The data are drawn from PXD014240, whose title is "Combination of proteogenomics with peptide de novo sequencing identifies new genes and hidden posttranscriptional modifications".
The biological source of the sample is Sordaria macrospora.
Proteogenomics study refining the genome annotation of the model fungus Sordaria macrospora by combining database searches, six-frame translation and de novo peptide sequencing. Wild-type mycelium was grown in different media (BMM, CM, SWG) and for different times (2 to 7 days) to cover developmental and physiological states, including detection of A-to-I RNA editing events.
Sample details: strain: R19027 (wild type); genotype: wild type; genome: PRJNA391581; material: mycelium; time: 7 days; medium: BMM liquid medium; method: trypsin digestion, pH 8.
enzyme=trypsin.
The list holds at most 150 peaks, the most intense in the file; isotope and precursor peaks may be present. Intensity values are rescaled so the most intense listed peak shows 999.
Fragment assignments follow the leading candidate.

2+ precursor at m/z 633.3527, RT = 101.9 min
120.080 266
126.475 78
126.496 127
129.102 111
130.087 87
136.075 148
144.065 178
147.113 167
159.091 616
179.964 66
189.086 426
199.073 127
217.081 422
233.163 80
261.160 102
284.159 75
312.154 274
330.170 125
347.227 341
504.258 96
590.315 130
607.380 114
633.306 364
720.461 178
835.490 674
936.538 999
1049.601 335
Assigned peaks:
ion	m/z
y1 +K	147.113
y3 +SL	347.227
y5 +FL	607.380
y6 +L	720.461
y7 +D	835.490
y8 +T	936.538
b2 +DT	217.081
b3 +L	330.170
y1-H2O	129.102
y1-NH3	130.087
b2-H2O	199.073
b3-H2O	312.154
a2	189.086
LF-CO internal	233.163
LF internal	261.160
imm. F	120.080
Likeliest peptide: DTLTDLFLSLK
P(correct): 0.99
Other contenders: none
PTMs: none; Chemical formula: C58H96N12O19; Theoretical neutral mass: 1264.6915 Da; Protein match: HTH myb-type domain-containing protein (SMACR_08867, A0A8S8ZAA7); Protein's organism: Sordaria macrospora